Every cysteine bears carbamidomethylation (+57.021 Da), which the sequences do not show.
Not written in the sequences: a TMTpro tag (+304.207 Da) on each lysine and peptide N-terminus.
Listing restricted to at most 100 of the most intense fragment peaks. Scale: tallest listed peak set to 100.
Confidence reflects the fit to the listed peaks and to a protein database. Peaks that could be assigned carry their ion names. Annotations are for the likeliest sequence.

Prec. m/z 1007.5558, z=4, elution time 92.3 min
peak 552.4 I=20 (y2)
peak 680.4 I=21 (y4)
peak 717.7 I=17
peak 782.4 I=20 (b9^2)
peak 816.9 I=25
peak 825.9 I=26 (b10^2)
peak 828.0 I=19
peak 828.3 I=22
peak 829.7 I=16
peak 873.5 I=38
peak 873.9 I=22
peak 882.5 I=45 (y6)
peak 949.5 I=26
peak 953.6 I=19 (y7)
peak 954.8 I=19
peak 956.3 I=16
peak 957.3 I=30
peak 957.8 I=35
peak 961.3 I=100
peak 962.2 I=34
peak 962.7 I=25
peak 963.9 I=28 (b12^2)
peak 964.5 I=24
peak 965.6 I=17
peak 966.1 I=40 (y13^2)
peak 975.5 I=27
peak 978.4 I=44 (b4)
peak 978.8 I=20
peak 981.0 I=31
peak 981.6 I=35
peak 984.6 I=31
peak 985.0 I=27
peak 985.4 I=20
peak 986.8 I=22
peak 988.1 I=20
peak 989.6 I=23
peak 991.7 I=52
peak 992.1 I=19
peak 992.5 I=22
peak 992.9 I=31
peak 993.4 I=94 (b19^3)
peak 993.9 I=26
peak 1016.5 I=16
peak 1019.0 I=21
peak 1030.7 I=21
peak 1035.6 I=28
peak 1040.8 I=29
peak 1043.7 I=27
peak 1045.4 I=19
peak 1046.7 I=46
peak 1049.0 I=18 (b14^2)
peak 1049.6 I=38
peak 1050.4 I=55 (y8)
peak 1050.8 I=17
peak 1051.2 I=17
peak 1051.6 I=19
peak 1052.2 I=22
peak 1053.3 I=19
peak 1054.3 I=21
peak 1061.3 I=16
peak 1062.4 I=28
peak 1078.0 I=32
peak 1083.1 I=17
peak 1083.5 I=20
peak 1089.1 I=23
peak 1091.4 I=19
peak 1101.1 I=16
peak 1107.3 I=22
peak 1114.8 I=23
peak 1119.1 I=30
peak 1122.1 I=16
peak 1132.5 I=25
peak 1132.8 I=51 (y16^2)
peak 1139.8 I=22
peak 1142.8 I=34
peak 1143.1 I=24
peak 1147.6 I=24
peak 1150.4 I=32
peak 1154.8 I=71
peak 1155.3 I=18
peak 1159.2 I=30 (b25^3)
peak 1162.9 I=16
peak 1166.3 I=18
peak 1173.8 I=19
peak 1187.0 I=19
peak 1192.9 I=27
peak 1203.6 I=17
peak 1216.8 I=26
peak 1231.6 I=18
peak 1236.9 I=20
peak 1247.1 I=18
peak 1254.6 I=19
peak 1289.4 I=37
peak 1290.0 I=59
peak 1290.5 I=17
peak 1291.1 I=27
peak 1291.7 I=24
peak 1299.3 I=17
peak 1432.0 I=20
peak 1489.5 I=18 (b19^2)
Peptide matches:
1. GKSPDEVLESIYGLM[Oxidation]EGKDPATTGATK 0.99
Mods: oxidation on M15
Molecular formula: C152[13C]28H296N34[15N]8O57S
Theoretical neutral mass: 4026.1977 Da
Mass error: -0.9 ppm
Backbone bonds with an ion: 11 of 26
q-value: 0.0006
Residues the ladder does not order: G1-P4, D5-E9, G13-L14, M15-D19, G24-A25, T26-K27

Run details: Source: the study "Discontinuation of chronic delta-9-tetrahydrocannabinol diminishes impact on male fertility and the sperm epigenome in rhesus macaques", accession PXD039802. The biological source of the sample is Macaca mulatta. Experimental condition: run type: fraction series; material: seminal fluid; mixed conditions: pre-THC, moderate THC, heavy THC and post-discontinuation samples plus pooled reference. Cleavage enzyme: trypsin. The instrument was Orbitrap Fusion. Fragments were measured at unit resolution, so match them within 0.5 m/z.